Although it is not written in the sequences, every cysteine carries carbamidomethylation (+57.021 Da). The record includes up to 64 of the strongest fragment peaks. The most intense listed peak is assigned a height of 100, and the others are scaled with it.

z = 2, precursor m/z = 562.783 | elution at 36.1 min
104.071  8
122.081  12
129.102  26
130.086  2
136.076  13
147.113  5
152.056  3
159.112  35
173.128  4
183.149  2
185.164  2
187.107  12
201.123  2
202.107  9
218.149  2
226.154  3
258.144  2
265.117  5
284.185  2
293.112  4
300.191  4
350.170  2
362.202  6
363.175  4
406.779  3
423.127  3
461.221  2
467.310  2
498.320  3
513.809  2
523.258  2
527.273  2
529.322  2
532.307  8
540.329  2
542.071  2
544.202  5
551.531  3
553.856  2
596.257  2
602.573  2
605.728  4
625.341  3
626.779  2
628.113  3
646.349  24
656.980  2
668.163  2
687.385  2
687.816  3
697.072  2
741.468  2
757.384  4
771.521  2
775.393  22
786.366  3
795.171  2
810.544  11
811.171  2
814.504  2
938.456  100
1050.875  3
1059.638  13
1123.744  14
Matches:
- SVYENGLSQK (99%)
Elemental formula: C48H77N13O18 | Cleavages seen: 6 of 9 | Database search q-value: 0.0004 | Protein match: ATPase family AAA domain-containing protein 2 (ATAD2, Q6PL18) | Location: 757-766 | Neutral mass: 1123.551 Da
Annotation: 147.113 [y1], 362.202 [y3], 532.307 [y5], 646.349 [y6], 775.393 [y7], 938.456 [y8], 187.107 [b2], 350.170 [b3], 129.102 [y1-H2O], 130.086 [y1-NH3], 258.144 [y2-NH3], 757.384 [y7-H2O], 461.221 [y8-NH3++], 159.112 [a2], 173.128 [int(LS-CO)], 201.123 [int(LS)], 265.117 [int(YE-CO)], 293.112 [int(YE)], 136.076 [immonium Y]

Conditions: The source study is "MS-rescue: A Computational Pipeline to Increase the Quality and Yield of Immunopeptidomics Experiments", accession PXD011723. This one is from Homo sapiens. The peptides were not produced by a protease digestion step. The mass spectrometer used for acquisition was Orbitrap Fusion Lumos.